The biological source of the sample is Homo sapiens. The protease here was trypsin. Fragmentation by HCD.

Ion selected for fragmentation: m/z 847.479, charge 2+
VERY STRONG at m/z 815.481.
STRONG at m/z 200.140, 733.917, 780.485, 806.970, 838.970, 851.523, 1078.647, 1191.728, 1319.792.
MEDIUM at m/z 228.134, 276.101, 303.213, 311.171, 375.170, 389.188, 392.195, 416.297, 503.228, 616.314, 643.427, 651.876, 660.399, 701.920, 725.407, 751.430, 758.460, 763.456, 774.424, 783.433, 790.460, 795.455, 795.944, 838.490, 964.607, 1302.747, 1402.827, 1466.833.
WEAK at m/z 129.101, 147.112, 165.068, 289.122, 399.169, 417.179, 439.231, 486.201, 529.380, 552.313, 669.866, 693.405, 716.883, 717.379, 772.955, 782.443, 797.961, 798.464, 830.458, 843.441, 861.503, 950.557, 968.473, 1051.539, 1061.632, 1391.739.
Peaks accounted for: 129.101 (y1-H2O), 147.112 (y1), 200.140 (a2), 228.134 (b2), 276.101 (int. M(+15.99)Q), 303.213 (y2), 311.171 (b3-CH4SO), 375.170 (b3), 389.188 (int. LM(+15.99)Q), 416.297 (y3), 439.231 (b4-CH4SO), 486.201 (b4-NH3), 503.228 (b4), 529.380 (y4), 552.313 (b5-CH4SO), 616.314 (b5), 643.427 (y5), 660.399 (y11++), 701.920 (y12-CH4SO++), 725.407 (y12-NH3++), 733.917 (y12++), 758.460 (y13-CH4SO++), 763.456 (y6-NH3), 774.424 (b13++), 780.485 (y6), 790.460 (y13++), 815.481 (precursor-CH4SO++), 838.970 (precursor-NH3++), 843.441 (b7), 851.523 (y7), 964.607 (y8), 1051.539 (b9), 1061.632 (y9-NH3), 1078.647 (y9), 1191.728 (y10), 1319.792 (y11), 1391.739 (b12), 1402.827 (y12-CH4SO), 1466.833 (y12)
Candidates:
- NLM(+15.99)QLNLAHNILRK | 99%
Mods: oxidation on M3; Molecular formula: C73H128N24O20S; Source protein: Prolargin (PRELP, P51888); Protein's organism: Homo sapiens